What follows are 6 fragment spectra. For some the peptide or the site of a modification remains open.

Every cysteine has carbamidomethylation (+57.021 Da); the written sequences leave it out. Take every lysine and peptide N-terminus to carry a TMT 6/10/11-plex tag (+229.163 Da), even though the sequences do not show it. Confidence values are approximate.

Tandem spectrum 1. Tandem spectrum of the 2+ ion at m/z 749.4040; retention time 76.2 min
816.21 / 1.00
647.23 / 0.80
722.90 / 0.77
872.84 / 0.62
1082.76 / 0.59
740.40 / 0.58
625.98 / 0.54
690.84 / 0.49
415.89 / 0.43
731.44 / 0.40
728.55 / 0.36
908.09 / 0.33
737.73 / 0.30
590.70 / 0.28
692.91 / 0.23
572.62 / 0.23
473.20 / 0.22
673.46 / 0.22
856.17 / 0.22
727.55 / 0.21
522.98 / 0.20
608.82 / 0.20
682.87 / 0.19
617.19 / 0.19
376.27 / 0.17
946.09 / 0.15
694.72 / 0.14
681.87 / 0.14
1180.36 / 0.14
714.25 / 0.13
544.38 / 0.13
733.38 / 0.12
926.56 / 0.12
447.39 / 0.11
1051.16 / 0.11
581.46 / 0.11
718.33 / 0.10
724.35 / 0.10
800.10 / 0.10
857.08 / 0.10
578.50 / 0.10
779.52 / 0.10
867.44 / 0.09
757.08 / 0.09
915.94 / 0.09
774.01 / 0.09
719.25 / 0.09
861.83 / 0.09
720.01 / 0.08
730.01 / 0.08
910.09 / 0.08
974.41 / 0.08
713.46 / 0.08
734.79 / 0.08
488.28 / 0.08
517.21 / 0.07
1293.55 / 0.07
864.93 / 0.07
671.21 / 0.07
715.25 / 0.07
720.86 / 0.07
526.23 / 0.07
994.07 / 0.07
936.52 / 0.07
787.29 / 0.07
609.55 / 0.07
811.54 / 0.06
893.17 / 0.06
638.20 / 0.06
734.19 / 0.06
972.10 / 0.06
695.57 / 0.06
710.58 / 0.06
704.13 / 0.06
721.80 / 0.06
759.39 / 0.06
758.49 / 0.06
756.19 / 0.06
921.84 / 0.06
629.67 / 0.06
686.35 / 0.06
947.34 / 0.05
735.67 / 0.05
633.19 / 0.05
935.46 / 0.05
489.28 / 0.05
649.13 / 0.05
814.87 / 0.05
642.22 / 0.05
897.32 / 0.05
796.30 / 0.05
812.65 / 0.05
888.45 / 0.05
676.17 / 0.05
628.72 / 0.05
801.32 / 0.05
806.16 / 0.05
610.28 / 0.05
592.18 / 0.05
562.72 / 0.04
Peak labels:
  447.39 y4+
  610.28 y5+
  926.56 y9+
  1082.76 y11+
  473.20 b3+
  572.62 b4+
  686.35 b6+
  888.45 b8+
  544.38 a4+
  740.40 p-H2O++
Shortlist: {"VSGVGGTTYEISV": "90%"}
PTMs: only the fixed ones
Error: +0.6 ppm
Share of listed intensity explained: 14%
Backbone bonds with an ion: 6 of 12
Order taken from the database: V1-S2, E10-V13

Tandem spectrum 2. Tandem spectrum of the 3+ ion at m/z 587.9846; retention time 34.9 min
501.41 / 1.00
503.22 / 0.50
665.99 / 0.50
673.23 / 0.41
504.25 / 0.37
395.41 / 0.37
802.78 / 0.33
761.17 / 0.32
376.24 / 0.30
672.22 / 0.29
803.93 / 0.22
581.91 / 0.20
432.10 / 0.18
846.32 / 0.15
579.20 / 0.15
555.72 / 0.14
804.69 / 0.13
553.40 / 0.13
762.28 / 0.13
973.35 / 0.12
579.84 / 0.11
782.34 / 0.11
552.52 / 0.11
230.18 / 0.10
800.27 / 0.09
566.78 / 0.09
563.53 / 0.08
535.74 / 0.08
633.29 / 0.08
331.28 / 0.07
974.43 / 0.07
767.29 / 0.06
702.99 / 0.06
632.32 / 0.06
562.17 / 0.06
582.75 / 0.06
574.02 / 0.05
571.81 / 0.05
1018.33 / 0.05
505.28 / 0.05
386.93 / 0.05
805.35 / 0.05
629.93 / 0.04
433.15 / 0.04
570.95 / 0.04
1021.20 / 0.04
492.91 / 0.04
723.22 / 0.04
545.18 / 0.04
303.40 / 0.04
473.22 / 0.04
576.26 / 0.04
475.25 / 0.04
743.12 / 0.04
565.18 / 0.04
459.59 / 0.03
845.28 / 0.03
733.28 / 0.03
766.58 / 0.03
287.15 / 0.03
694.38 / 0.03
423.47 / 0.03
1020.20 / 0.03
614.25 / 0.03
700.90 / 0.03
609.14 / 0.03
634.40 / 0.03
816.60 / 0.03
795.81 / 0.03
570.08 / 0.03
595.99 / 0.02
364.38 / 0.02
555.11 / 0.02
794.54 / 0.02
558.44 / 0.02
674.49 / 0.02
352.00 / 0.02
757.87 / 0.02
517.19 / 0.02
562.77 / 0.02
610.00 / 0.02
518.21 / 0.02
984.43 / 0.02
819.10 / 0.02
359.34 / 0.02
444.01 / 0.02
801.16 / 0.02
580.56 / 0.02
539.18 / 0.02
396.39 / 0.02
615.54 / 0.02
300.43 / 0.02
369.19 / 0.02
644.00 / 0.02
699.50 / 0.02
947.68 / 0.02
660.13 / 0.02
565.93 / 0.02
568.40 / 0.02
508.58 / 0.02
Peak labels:
  376.24 y1+
  504.25 y2+
  633.29 y3+
  395.41 y4++
  501.41 y6++
  665.99 y9++
  432.10 b2+
  545.18 b3+
  632.32 b4+
  761.17 b5+
  973.35 b7+
  614.25 b4-H2O+
  517.19 a3+
  581.91 p-H2O+++
  433.15 b2+ 13C
  505.28 y2+ 13C
  634.40 y3+ 13C
  762.28 b5+ 13C
  974.43 b7+ 13C
Shortlist: {"SDISEPDREQK": "95%"}
PTMs: only the fixed ones
Error: +0.5 ppm
Share of listed intensity explained: 43%
Backbone bonds with an ion: 8 of 10
Protein: THO complex subunit 2 (Thoc2, B1AZI6)
Organism: Mus musculus
Order taken from the database: S1-D2, P6-D7

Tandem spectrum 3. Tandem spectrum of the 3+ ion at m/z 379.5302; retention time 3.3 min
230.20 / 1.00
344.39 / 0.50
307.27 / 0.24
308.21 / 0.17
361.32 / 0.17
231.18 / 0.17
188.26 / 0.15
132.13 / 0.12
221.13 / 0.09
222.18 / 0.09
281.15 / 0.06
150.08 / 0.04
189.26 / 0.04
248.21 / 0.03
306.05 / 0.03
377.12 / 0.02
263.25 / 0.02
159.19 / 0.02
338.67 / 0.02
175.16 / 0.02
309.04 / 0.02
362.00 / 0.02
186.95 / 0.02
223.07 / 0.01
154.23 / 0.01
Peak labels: no ion series assigned
Shortlist: no confident match

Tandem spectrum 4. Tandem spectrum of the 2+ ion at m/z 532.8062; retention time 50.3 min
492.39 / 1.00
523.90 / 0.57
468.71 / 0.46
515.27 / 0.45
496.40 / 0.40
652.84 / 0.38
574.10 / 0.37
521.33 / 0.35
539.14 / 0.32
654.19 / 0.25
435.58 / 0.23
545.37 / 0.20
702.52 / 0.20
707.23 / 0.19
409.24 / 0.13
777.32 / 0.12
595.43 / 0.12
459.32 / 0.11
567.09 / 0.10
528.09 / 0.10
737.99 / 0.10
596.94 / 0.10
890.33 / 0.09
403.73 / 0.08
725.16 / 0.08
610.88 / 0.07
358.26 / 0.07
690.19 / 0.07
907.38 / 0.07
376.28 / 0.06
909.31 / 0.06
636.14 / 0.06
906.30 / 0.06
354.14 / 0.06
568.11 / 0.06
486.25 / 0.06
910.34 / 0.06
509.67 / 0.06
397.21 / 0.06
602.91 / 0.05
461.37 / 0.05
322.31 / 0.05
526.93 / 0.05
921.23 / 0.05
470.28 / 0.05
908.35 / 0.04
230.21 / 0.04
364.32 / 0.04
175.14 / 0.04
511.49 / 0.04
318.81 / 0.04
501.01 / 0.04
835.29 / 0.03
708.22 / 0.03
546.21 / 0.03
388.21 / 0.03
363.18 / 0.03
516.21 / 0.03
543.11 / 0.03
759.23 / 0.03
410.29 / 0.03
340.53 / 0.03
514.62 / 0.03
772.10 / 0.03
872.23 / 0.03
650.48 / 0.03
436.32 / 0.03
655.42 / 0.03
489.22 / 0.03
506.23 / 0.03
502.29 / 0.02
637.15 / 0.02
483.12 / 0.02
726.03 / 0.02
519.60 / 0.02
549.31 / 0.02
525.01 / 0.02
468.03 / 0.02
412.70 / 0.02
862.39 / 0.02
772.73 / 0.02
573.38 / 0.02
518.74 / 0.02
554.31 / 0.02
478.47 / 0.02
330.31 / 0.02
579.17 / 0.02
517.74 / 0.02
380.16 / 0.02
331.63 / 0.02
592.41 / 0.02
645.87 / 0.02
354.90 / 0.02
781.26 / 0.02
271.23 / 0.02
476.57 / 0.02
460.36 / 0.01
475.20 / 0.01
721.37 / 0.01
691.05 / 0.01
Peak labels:
  175.14 y1+
  707.23 y7+
  486.25 b3+
  543.11 b4+
  777.32 b6+
  890.33 b7+
  397.21 b2-H2O+
  759.23 b6-H2O+
  523.90 p-H2O++
  708.22 y7+ 13C
Shortlist: {"QGAGFSLR": "75%"}

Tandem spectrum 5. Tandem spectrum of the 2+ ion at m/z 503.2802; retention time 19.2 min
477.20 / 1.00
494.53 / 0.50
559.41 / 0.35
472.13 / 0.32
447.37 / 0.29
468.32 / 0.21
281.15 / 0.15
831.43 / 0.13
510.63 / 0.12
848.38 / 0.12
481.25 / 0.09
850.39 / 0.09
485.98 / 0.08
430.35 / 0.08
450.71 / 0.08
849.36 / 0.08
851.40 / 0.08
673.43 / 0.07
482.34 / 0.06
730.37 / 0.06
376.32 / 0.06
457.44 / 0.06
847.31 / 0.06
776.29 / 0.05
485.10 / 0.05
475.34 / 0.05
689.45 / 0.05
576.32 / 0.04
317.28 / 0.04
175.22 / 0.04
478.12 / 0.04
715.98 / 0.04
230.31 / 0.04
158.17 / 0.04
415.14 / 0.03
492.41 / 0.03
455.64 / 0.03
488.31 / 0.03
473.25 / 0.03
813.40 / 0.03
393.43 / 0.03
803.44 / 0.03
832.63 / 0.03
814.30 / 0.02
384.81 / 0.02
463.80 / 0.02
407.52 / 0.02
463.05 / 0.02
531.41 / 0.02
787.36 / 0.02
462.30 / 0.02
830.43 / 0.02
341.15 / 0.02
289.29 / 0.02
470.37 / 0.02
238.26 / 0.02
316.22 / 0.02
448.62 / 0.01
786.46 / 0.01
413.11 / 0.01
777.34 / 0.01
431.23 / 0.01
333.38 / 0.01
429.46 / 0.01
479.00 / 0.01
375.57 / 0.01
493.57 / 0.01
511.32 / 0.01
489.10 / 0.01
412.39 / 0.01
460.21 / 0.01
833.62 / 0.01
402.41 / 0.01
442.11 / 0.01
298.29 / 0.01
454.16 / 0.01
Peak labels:
  175.22 y1+
  576.32 y5+
  689.45 y6+
  317.28 b1+
  430.35 b2+
  673.43 b4+
  730.37 b5+
  831.43 b6+
  158.17 y1-NH3+
  813.40 b6-H2O+
  494.53 p-H2O++
Shortlist: {"SLQDGTR": "85%"}
PTMs: only the fixed ones
Error: +0.5 ppm
Share of listed intensity explained: 20%
Backbone bonds with an ion: 5 of 6
Protein: Ligand-dependent corepressor (Lcor, Q6ZPI3)
Organism: Mus musculus
Order taken from the database: Q3-D4

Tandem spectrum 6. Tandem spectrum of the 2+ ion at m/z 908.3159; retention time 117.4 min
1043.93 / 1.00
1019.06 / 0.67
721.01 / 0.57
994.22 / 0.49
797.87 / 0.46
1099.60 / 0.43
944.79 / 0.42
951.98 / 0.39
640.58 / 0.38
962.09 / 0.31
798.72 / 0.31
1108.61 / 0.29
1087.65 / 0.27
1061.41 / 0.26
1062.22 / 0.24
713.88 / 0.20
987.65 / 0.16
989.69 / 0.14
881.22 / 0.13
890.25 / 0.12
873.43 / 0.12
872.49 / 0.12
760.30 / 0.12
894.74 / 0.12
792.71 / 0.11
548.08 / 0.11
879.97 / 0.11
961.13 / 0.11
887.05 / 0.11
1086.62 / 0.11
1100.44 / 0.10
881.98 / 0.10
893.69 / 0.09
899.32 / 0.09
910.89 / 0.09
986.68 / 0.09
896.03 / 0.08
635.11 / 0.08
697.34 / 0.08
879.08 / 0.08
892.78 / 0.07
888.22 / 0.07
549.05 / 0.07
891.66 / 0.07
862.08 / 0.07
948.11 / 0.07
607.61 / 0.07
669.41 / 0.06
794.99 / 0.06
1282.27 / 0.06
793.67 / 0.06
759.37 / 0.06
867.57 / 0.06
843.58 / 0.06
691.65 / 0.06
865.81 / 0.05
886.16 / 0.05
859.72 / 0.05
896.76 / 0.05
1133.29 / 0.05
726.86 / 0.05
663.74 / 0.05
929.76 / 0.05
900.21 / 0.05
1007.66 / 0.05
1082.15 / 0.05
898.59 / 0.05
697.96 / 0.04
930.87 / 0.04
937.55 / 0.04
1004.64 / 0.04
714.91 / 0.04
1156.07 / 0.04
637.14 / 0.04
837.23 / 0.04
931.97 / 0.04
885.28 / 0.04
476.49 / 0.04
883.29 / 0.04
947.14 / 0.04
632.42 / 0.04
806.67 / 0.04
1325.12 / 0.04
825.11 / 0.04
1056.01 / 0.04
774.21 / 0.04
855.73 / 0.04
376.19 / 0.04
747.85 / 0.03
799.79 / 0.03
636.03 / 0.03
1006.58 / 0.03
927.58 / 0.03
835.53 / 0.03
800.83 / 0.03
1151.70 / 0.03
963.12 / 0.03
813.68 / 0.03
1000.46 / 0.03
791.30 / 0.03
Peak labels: no ion series assigned
Shortlist: none found

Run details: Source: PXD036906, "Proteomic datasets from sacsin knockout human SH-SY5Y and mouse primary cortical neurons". Source species: Mus musculus. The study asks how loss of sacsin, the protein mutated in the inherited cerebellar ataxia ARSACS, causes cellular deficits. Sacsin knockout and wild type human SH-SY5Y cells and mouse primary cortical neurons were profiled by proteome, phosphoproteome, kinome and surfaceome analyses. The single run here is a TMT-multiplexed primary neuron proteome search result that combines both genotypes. For digestion, trypsin was used. The spectra were recorded with CID fragmentation. Fragment m/z values are accurate only to about 0.5.